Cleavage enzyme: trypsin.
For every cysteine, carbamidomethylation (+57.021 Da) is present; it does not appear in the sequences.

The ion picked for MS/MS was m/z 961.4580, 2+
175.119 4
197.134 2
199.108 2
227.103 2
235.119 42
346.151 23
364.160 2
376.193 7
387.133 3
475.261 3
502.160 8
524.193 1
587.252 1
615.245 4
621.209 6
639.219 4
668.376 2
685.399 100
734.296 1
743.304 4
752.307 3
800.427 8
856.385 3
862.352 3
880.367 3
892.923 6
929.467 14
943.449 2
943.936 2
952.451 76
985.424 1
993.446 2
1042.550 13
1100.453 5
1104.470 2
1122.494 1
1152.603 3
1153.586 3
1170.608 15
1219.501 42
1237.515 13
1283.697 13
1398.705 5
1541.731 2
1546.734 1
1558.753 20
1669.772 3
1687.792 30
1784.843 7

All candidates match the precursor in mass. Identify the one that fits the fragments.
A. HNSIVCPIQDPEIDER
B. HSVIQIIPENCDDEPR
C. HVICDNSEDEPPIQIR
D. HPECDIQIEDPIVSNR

Option: D; peptide: HPECDIQIEDPIVSNR.

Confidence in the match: 0.99
Fragment assignments:
y1	175.119
internal-PE-CO	199.108
internal-PE	227.103
b2	235.119
b3-H2O	346.151
b3	364.160
y3	376.193
internal-PEC	387.133
y4	475.261
internal-PECD	502.160
b4	524.193
internal-PECDI	615.245
b5-H2O	621.209
b5	639.219
y6-NH3	668.376
y6	685.399
b6-H2O	734.296
internal-PECDIQ	743.304
b6	752.307
y7	800.427
b7-H2O	862.352
b7	880.367
y15 2+	892.923
y8	929.467
p-H2O 2+	952.451
b8	993.446
y9	1042.550
b9-H2O	1104.470
b9	1122.494
y10-H2O	1152.603
y10-NH3	1153.586
y10	1170.608
b10-H2O	1219.501
b10	1237.515
y11	1283.697
y13-NH3	1541.731
b13	1546.734
y13	1558.753
y14-H2O	1669.772
y14	1687.792
y15	1784.843